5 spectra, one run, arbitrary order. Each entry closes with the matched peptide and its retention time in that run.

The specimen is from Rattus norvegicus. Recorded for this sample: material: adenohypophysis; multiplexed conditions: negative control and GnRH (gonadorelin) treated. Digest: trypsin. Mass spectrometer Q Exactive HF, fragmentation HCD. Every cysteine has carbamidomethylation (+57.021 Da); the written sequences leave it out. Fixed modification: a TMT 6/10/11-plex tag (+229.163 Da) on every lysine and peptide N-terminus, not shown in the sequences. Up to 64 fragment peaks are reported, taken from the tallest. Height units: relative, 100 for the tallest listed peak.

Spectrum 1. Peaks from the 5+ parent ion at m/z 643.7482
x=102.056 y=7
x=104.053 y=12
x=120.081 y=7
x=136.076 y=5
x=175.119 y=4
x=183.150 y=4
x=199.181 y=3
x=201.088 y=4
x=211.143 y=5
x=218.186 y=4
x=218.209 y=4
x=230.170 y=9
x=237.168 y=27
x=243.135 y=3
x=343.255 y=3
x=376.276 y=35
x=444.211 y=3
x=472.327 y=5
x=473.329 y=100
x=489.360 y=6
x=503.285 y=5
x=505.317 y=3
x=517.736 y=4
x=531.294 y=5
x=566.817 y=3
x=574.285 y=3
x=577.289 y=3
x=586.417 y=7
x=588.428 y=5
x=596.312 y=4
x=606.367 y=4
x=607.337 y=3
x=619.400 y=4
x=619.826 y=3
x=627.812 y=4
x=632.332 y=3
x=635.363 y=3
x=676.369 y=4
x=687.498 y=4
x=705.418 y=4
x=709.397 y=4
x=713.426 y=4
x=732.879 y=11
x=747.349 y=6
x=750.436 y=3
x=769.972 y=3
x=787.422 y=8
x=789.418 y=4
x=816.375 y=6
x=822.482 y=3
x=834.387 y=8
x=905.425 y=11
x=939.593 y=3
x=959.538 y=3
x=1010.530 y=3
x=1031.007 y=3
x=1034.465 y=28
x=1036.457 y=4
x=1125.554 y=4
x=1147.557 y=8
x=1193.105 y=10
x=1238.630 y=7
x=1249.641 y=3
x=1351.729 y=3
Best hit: ICEDSAEILDSDVLDRPLNIMIPK, 99%
Fragment annotation:
x=102.056 y=7 imm E
x=104.053 y=12 imm M
x=120.081 y=7 unassigned
x=136.076 y=5 unassigned
x=175.119 y=4 unassigned
x=183.150 y=4 int. PL-28
x=199.181 y=3 unassigned
x=201.088 y=4 int. AE
x=211.143 y=5 int. PL
x=218.186 y=4 unassigned
x=218.209 y=4 unassigned
x=230.170 y=9 cleaved tag
x=237.168 y=27 y2(2+)
x=243.135 y=3 int. EI
x=343.255 y=3 b1
x=376.276 y=35 y1
x=444.211 y=3 unassigned
x=472.327 y=5 unassigned
x=473.329 y=100 y2
x=489.360 y=6 unassigned
x=503.285 y=5 b2
x=505.317 y=3 unassigned
x=517.736 y=4 unassigned
x=531.294 y=5 unassigned
x=566.817 y=3 unassigned
x=574.285 y=3 unassigned
x=577.289 y=3 unassigned
x=586.417 y=7 y3
x=588.428 y=5 unassigned
x=596.312 y=4 unassigned
x=606.367 y=4 unassigned
x=607.337 y=3 unassigned
x=619.400 y=4 unassigned
x=619.826 y=3 unassigned
x=627.812 y=4 unassigned
x=632.332 y=3 b3
x=635.363 y=3 unassigned
x=676.369 y=4 unassigned
x=687.498 y=4 unassigned
x=705.418 y=4 unassigned
x=709.397 y=4 unassigned
x=713.426 y=4 y10(2+)
x=732.879 y=11 unassigned
x=747.349 y=6 b4
x=750.436 y=3 unassigned
x=769.972 y=3 y11(2+)
x=787.422 y=8 unassigned
x=789.418 y=4 unassigned
x=816.375 y=6 b5-18
x=822.482 y=3 unassigned
x=834.387 y=8 b5
x=905.425 y=11 b6
x=939.593 y=3 unassigned
x=959.538 y=3 unassigned
x=1010.530 y=3 unassigned
x=1031.007 y=3 b16(2+)
x=1034.465 y=28 b7
x=1036.457 y=4 unassigned
x=1125.554 y=4 unassigned
x=1147.557 y=8 b8
x=1193.105 y=10 b19(2+)
x=1238.630 y=7 unassigned
x=1249.641 y=3 b20(2+)
x=1351.729 y=3 unassigned
RT: 52.2 min

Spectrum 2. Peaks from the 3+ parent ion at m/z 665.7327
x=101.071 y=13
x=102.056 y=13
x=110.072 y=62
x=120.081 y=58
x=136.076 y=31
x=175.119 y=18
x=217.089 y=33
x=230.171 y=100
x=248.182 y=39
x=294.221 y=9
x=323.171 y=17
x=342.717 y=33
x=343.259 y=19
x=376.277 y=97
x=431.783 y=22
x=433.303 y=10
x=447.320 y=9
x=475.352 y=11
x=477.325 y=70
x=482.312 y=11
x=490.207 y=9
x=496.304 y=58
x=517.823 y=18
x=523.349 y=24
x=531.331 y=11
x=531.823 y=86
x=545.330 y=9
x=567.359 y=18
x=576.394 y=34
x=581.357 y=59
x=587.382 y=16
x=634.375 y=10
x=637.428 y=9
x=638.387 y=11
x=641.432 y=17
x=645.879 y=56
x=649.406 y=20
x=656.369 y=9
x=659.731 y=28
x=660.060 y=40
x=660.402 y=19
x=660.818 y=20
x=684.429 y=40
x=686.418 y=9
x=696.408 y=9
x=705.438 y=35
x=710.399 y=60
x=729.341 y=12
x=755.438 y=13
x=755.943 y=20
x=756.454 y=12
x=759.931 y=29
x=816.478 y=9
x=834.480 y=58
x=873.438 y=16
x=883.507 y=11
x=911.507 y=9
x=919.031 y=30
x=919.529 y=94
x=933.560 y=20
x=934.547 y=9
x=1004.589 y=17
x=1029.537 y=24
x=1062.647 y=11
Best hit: KFQEAVEEVTK, 99%
Fragment annotation:
x=101.071 y=13 imm Q
x=102.056 y=13 imm E
x=110.072 y=62 unassigned
x=120.081 y=58 imm F
x=136.076 y=31 unassigned
x=175.119 y=18 unassigned
x=217.089 y=33 unassigned
x=230.171 y=100 cleaved tag
x=248.182 y=39 unassigned
x=294.221 y=9 b1(2+)
x=323.171 y=17 unassigned
x=342.717 y=33 unassigned
x=343.259 y=19 unassigned
x=376.277 y=97 y1
x=431.783 y=22 b3(2+)
x=433.303 y=10 unassigned
x=447.320 y=9 unassigned
x=475.352 y=11 unassigned
x=477.325 y=70 y2
x=482.312 y=11 unassigned
x=490.207 y=9 unassigned
x=496.304 y=58 b4(2+)
x=517.823 y=18 unassigned
x=523.349 y=24 unassigned
x=531.331 y=11 unassigned
x=531.823 y=86 b5(2+)
x=545.330 y=9 unassigned
x=567.359 y=18 unassigned
x=576.394 y=34 y3
x=581.357 y=59 b6(2+)
x=587.382 y=16 unassigned
x=634.375 y=10 unassigned
x=637.428 y=9 unassigned
x=638.387 y=11 unassigned
x=641.432 y=17 unassigned
x=645.879 y=56 b7(2+)
x=649.406 y=20 unassigned
x=656.369 y=9 unassigned
x=659.731 y=28 p-18(3+)
x=660.060 y=40 p-17(3+)
x=660.402 y=19 unassigned
x=660.818 y=20 unassigned
x=684.429 y=40 unassigned
x=686.418 y=9 unassigned
x=696.408 y=9 unassigned
x=705.438 y=35 y4
x=710.399 y=60 b8(2+)
x=729.341 y=12 unassigned
x=755.438 y=13 unassigned
x=755.943 y=20 unassigned
x=756.454 y=12 unassigned
x=759.931 y=29 b9(2+)
x=816.478 y=9 unassigned
x=834.480 y=58 y5
x=873.438 y=16 unassigned
x=883.507 y=11 unassigned
x=911.507 y=9 unassigned
x=919.031 y=30 unassigned
x=919.529 y=94 unassigned
x=933.560 y=20 unassigned
x=934.547 y=9 unassigned
x=1004.589 y=17 y7
x=1029.537 y=24 unassigned
x=1062.647 y=11 b5
RT: 38.7 min

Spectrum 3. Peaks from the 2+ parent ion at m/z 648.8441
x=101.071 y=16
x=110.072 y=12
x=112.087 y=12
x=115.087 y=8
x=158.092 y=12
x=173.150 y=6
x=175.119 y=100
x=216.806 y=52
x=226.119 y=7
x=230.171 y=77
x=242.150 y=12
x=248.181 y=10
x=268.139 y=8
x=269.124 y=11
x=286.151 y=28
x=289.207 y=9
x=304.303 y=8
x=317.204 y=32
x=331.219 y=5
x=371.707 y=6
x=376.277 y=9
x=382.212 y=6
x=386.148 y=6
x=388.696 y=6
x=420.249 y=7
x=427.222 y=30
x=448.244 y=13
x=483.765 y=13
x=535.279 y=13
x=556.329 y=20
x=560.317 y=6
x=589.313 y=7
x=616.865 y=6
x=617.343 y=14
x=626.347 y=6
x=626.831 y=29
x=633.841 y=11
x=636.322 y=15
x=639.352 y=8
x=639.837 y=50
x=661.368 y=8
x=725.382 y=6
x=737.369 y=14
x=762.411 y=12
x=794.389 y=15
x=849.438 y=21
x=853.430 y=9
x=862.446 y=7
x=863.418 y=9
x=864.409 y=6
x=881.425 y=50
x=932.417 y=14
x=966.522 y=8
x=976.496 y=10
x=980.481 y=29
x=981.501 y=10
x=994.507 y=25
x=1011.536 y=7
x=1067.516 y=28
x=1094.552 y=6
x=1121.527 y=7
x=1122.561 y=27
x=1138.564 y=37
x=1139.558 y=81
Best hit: SMSTTGSLQR, 99%
Fragment annotation:
x=101.071 y=16 imm Q
x=110.072 y=12 unassigned
x=112.087 y=12 imm R-17
x=115.087 y=8 unassigned
x=158.092 y=12 y1-17
x=173.150 y=6 unassigned
x=175.119 y=100 y1
x=216.806 y=52 unassigned
x=226.119 y=7 unassigned
x=230.171 y=77 cleaved tag
x=242.150 y=12 int. LQ
x=248.181 y=10 unassigned
x=268.139 y=8 unassigned
x=269.124 y=11 unassigned
x=286.151 y=28 y2-17
x=289.207 y=9 a1
x=304.303 y=8 unassigned
x=317.204 y=32 b1
x=331.219 y=5 unassigned
x=371.707 y=6 unassigned
x=376.277 y=9 unassigned
x=382.212 y=6 unassigned
x=386.148 y=6 unassigned
x=388.696 y=6 unassigned
x=420.249 y=7 a2
x=427.222 y=30 unassigned
x=448.244 y=13 b2
x=483.765 y=13 unassigned
x=535.279 y=13 b3
x=556.329 y=20 unassigned
x=560.317 y=6 y5
x=589.313 y=7 unassigned
x=616.865 y=6 unassigned
x=617.343 y=14 unassigned
x=626.347 y=6 unassigned
x=626.831 y=29 unassigned
x=633.841 y=11 unassigned
x=636.322 y=15 b4
x=639.352 y=8 unassigned
x=639.837 y=50 p-18(2+)
x=661.368 y=8 y6
x=725.382 y=6 unassigned
x=737.369 y=14 b5
x=762.411 y=12 y7
x=794.389 y=15 b6
x=849.438 y=21 y8
x=853.430 y=9 a7
x=862.446 y=7 unassigned
x=863.418 y=9 b7-18
x=864.409 y=6 unassigned
x=881.425 y=50 b7
x=932.417 y=14 unassigned
x=966.522 y=8 unassigned
x=976.496 y=10 b8-18
x=980.481 y=29 y9
x=981.501 y=10 unassigned
x=994.507 y=25 b8
x=1011.536 y=7 unassigned
x=1067.516 y=28 unassigned
x=1094.552 y=6 unassigned
x=1121.527 y=7 unassigned
x=1122.561 y=27 b9
x=1138.564 y=37 unassigned
x=1139.558 y=81 unassigned
RT: 17.0 min

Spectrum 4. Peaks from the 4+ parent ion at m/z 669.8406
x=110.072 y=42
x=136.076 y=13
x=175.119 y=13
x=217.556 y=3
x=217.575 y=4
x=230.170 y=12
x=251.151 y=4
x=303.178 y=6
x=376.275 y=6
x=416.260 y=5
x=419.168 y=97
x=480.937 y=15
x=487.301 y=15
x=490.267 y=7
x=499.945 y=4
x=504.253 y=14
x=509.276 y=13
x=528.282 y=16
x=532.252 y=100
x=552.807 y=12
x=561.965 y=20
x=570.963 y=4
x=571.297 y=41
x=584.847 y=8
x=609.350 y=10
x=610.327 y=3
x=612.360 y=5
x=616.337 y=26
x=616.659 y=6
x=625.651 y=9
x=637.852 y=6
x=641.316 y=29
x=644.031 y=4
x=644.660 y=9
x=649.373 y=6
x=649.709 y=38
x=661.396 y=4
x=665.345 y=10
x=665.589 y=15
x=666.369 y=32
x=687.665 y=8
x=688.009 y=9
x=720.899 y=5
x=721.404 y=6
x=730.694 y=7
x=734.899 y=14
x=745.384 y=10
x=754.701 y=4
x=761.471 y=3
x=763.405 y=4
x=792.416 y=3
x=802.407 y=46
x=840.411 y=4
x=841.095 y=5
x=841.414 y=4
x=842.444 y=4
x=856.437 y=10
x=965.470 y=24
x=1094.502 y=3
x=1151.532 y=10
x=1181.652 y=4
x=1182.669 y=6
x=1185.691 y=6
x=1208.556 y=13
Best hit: NCWGKIGGHGGEYGEEALQR, 99%
Fragment annotation:
x=110.072 y=42 imm H
x=136.076 y=13 imm Y
x=175.119 y=13 y1
x=217.556 y=3 unassigned
x=217.575 y=4 unassigned
x=230.170 y=12 cleaved tag
x=251.151 y=4 unassigned
x=303.178 y=6 y2
x=376.275 y=6 unassigned
x=416.260 y=5 y3
x=419.168 y=97 unassigned
x=480.937 y=15 unassigned
x=487.301 y=15 y4
x=490.267 y=7 b9(3+)
x=499.945 y=4 unassigned
x=504.253 y=14 unassigned
x=509.276 y=13 b10(3+)
x=528.282 y=16 b11(3+)
x=532.252 y=100 unassigned
x=552.807 y=12 b5(2+)
x=561.965 y=20 unassigned
x=570.963 y=4 unassigned
x=571.297 y=41 b12(3+)
x=584.847 y=8 unassigned
x=609.350 y=10 b6(2+)
x=610.327 y=3 unassigned
x=612.360 y=5 unassigned
x=616.337 y=26 y5
x=616.659 y=6 unassigned
x=625.651 y=9 b13(3+)
x=637.852 y=6 b7(2+)
x=641.316 y=29 unassigned
x=644.031 y=4 unassigned
x=644.660 y=9 b14(3+)
x=649.373 y=6 unassigned
x=649.709 y=38 unassigned
x=661.396 y=4 unassigned
x=665.345 y=10 p-18(4+)
x=665.589 y=15 p-17(4+)
x=666.369 y=32 b8(2+)
x=687.665 y=8 b15(3+)
x=688.009 y=9 unassigned
x=720.899 y=5 unassigned
x=721.404 y=6 unassigned
x=730.694 y=7 b16(3+)
x=734.899 y=14 b9(2+)
x=745.384 y=10 y6
x=754.701 y=4 unassigned
x=761.471 y=3 unassigned
x=763.405 y=4 b10(2+)
x=792.416 y=3 unassigned
x=802.407 y=46 y7
x=840.411 y=4 unassigned
x=841.095 y=5 unassigned
x=841.414 y=4 unassigned
x=842.444 y=4 unassigned
x=856.437 y=10 b12(2+)
x=965.470 y=24 y8
x=1094.502 y=3 y9
x=1151.532 y=10 y10
x=1181.652 y=4 unassigned
x=1182.669 y=6 unassigned
x=1185.691 y=6 unassigned
x=1208.556 y=13 y11
RT: 30.0 min

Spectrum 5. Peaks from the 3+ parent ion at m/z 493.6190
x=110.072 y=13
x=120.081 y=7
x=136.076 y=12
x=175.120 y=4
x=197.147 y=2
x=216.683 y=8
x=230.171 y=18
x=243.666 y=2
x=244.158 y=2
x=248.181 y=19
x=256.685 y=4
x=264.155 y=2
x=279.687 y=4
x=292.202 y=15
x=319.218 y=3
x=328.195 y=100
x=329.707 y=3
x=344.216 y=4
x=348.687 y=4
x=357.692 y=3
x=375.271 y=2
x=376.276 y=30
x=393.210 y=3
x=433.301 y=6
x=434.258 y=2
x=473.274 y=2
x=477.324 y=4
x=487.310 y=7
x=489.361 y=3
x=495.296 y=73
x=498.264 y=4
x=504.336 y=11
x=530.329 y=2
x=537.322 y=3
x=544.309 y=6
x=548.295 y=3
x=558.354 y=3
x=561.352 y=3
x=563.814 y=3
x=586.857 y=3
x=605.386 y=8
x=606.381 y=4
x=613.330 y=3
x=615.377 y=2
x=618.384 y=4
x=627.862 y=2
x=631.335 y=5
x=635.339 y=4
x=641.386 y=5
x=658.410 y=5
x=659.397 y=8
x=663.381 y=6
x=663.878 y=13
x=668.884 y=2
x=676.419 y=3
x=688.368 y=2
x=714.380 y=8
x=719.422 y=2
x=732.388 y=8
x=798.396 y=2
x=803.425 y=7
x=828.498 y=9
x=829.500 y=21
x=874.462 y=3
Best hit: WGASTAATQK, 99%
Fragment annotation:
x=110.072 y=13 unassigned
x=120.081 y=7 unassigned
x=136.076 y=12 unassigned
x=175.120 y=4 unassigned
x=197.147 y=2 unassigned
x=216.683 y=8 unassigned
x=230.171 y=18 cleaved tag
x=243.666 y=2 unassigned
x=244.158 y=2 y2-17(2+)
x=248.181 y=19 unassigned
x=256.685 y=4 unassigned
x=264.155 y=2 unassigned
x=279.687 y=4 unassigned
x=292.202 y=15 unassigned
x=319.218 y=3 unassigned
x=328.195 y=100 unassigned
x=329.707 y=3 y4-18(2+)
x=344.216 y=4 unassigned
x=348.687 y=4 unassigned
x=357.692 y=3 unassigned
x=375.271 y=2 unassigned
x=376.276 y=30 y1
x=393.210 y=3 unassigned
x=433.301 y=6 unassigned
x=434.258 y=2 unassigned
x=473.274 y=2 b2
x=477.324 y=4 unassigned
x=487.310 y=7 y2-17
x=489.361 y=3 unassigned
x=495.296 y=73 unassigned
x=498.264 y=4 unassigned
x=504.336 y=11 y2
x=530.329 y=2 unassigned
x=537.322 y=3 unassigned
x=544.309 y=6 b3
x=548.295 y=3 unassigned
x=558.354 y=3 unassigned
x=561.352 y=3 unassigned
x=563.814 y=3 unassigned
x=586.857 y=3 unassigned
x=605.386 y=8 y3
x=606.381 y=4 unassigned
x=613.330 y=3 b4-18
x=615.377 y=2 unassigned
x=618.384 y=4 unassigned
x=627.862 y=2 unassigned
x=631.335 y=5 b4
x=635.339 y=4 unassigned
x=641.386 y=5 unassigned
x=658.410 y=5 y4-18
x=659.397 y=8 y4-17
x=663.381 y=6 unassigned
x=663.878 y=13 unassigned
x=668.884 y=2 unassigned
x=676.419 y=3 y4
x=688.368 y=2 unassigned
x=714.380 y=8 b5-18
x=719.422 y=2 unassigned
x=732.388 y=8 b5
x=798.396 y=2 unassigned
x=803.425 y=7 b6
x=828.498 y=9 unassigned
x=829.500 y=21 unassigned
x=874.462 y=3 b7
RT: 27.5 min